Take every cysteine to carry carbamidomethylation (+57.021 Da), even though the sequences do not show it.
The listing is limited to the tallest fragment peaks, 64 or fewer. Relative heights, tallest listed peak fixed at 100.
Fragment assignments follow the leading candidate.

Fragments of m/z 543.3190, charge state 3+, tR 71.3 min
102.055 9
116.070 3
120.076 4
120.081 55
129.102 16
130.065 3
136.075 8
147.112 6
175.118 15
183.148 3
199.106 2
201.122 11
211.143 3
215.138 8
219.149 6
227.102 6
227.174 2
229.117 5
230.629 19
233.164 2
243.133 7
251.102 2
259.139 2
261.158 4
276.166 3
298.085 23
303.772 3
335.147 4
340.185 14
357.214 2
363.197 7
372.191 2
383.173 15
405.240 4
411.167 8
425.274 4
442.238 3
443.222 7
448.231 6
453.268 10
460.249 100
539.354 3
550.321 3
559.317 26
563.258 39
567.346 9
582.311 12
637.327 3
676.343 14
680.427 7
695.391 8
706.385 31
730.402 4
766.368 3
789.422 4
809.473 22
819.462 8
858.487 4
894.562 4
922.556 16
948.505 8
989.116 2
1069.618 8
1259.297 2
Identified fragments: 175.118 [y1 +R], 276.166 [y2 +T], 363.197 [y3 +S], 460.249 [y4 +P], 230.629 [y4^2], 559.317 [y5 +V], 706.385 [y6 +F], 819.462 [y7 +I], 948.505 [y8 +E], 567.346 [b5], 680.427 [b6 +I], 809.473 [b7 +E], 405.240 [b7^2], 922.556 [b8 +I], 1069.618 [b9 +F], 259.139 [y2-NH3], 442.238 [y4-H2O], 443.222 [y4-NH3], 211.143 [b2-NH3], 550.321 [b5-NH3], 453.268 [b8-NH3^2], 539.354 [a5], 894.562 [a8], 199.106 [PE-CO internal], 215.138 [EL-CO internal], 227.102 [PE internal], 227.174 [LI internal], 233.164 [IF-CO internal], 243.133 [EL internal], 261.158 [IF internal], 340.185 [PEL internal], 582.311 [PELIE internal], 695.391 [PELIEI internal], 102.055 [E immonium], 120.081 [F immonium]
ID: KVPELIEIFVPSTR [0.98]
Mass error: +0.4 ppm
Bonds covered: 9 of 13
From protein: AP-1 complex subunit gamma (LOC116289305, A0A6P8HHK9)
Observed mass: 1626.935 Da

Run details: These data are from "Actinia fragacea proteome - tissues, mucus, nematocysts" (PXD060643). Sample from Actinia fragacea. Digestion of the proteins employed trypsin. The mass spectrometer used for acquisition was Q Exactive HF.